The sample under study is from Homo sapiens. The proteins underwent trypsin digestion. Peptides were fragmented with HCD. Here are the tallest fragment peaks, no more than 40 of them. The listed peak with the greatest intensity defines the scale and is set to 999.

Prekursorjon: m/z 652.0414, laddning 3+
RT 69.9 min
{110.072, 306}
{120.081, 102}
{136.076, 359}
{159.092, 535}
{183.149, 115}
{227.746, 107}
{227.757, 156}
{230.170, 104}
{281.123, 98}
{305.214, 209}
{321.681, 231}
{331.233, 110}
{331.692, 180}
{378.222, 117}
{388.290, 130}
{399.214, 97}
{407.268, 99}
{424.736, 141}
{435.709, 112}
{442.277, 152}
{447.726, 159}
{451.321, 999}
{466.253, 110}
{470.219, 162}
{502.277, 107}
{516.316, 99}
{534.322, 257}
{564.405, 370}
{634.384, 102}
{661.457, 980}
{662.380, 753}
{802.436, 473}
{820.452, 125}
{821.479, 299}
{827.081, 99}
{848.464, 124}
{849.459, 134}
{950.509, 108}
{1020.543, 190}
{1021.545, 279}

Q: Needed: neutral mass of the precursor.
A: 1953.102 Da, from (m/z − 1.00728) × 3.

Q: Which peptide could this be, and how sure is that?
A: (+304.21)-TQQWTAIC(+57.02)PLK(+304.21) (confident, 99%)

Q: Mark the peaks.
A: y(1) (451.321) | y(2) (564.405) | y(3) (661.457) | y(3)++ (331.233) | b(2) (534.322) | b(3) (662.380) | b(4) (848.464) | b(6) (1020.543) | b(2)-H2O (516.316) | a(3) (634.384) | W immonium (159.092) | intact tag (305.214)

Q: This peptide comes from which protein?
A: Gigaxonin (GAN, Q9H2C0), residues 445 to 455.